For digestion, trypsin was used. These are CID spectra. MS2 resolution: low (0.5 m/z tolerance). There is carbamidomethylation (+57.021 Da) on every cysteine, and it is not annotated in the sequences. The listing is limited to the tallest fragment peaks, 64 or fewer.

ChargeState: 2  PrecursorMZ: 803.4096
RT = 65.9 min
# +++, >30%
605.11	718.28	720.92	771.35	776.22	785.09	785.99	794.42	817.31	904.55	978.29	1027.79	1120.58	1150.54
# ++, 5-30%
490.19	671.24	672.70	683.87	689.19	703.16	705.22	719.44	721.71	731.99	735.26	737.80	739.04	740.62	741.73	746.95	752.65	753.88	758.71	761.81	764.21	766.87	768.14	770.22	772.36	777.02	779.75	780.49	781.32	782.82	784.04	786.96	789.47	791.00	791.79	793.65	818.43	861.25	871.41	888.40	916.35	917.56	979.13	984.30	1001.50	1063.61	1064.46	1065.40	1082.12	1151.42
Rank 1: LNEVSFVVLDEADR 99%
Modified residues: none; Chemical formula: C70H112N18O25; Calculated monoisotopic mass: 1604.8046 Da; Residues the ladder does not order: N2-V4, E11-R14
Annotation:
  490.19 y4
  605.11 y5
  718.28 y6
  719.44 y6 M+1
  746.95 y13^2
  771.35 b7-H2O
  794.42 prec-H2O^2
  817.31 y7
  818.43 y7 M+1
  871.41 b8-NH3
  888.40 b8
  916.35 y8
  1001.50 b9
  1063.61 y9
  1150.54 y10
  1151.42 y10 M+1